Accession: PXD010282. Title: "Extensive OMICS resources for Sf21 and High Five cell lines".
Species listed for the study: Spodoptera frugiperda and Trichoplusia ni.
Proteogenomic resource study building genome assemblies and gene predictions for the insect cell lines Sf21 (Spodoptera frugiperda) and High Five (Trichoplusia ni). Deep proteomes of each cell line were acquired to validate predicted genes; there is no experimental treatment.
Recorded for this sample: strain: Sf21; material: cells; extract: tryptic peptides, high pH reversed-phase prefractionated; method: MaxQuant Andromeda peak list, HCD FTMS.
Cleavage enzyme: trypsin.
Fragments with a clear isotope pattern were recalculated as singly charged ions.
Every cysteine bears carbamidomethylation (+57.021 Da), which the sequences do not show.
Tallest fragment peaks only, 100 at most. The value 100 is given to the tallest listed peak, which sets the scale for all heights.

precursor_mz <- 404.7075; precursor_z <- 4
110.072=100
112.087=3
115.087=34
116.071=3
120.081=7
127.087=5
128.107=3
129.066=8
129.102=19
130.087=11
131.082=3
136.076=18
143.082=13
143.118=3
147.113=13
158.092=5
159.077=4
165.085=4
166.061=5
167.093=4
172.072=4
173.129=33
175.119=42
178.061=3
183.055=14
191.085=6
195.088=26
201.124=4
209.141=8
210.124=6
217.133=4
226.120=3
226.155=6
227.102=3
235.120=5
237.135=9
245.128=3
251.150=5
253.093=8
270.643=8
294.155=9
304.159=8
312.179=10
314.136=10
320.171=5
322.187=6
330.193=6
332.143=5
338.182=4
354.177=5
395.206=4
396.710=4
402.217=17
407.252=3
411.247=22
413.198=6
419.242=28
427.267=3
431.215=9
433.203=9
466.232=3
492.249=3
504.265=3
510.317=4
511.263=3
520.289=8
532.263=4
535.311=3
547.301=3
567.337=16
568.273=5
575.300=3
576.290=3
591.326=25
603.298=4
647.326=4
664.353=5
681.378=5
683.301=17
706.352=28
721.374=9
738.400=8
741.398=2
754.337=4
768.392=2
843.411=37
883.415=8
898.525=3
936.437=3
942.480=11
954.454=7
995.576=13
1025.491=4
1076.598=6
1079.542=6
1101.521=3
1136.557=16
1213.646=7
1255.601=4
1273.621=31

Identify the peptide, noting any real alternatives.
AASIHGHVHDATPFR, 0.99

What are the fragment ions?
110.07 [H immonium] | 112.09 [R-NH3 immonium] | 115.09 [a2] | 120.08 [F immonium] | 131.08 [int AS-CO] | 143.08 [b2] | 158.09 [y1-NH3] | 159.08 [int AS] | 167.09 [int HG-CO] | 173.13 [int SI-CO] | 175.12 [y1] | 195.09 [int HG] | 201.12 [int SI] | 209.14 [int HV-CO] | 210.12 [y3²⁺] | 217.13 [int PF-CO] | 237.14 [int HV] | 245.13 [int PF] | 251.15 [int IH] | 253.09 [int HD] | 294.16 [int GHV] | 304.16 [b9³⁺] | 320.17 [int SIH-H2O] | 322.19 [y2] | 338.18 [int SIH] | 395.21 [int SIHG] | 402.22 [y3-NH3] | 419.24 [y3] | 431.22 [int HGHV] | 520.29 [y4] | 591.33 [y5] | 706.35 [y6] | 843.41 [y7] | 942.48 [y8] | 1025.49 [b10] | 1079.54 [y9] | 1136.56 [y10] | 1255.60 [y11-H2O] | 1273.62 [y11]

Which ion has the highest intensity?
That peak, m/z 110.072, is H immonium: the immonium ion of histidine.

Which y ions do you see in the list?
y1, y2, y3, y4, y5, y6, y7, y8, y9, y10 and y11.

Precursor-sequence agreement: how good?
Theoretical m/z = 404.7077, thus error = -0.4 ppm.